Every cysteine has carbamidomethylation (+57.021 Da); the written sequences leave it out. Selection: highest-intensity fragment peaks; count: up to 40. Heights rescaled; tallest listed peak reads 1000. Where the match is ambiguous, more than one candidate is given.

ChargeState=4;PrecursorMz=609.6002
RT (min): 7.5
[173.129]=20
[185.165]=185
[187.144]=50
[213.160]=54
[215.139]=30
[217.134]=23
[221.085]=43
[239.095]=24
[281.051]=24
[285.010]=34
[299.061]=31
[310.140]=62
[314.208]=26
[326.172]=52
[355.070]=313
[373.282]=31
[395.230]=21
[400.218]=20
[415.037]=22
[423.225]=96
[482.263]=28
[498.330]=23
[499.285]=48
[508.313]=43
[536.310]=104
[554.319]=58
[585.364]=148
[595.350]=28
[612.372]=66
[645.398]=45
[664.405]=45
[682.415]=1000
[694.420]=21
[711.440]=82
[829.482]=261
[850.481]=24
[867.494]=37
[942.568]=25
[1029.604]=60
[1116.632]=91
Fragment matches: 645.398 [y7], 829.482 [y16++], 482.263 [b10++], 314.208 [y3-NH3], 664.405 [y13-NH3++]
Candidates, best first:
- GANTLIAHQGQVFINILGSVALAK	60%
- something else	40%
Probably mixed in: VITLANVSSLFPPDLIK (3+), giving 213.160 [b2], 373.282 [y3], 498.330 [b5], 585.364 [y5], 612.372 [b6], 682.415 [y6], 711.440 [b7], 942.568 [y8], 1029.604 [y9], 1116.632 [y10]

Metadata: Sample details: organism: Helicobacter pylori. Digestion: trypsin.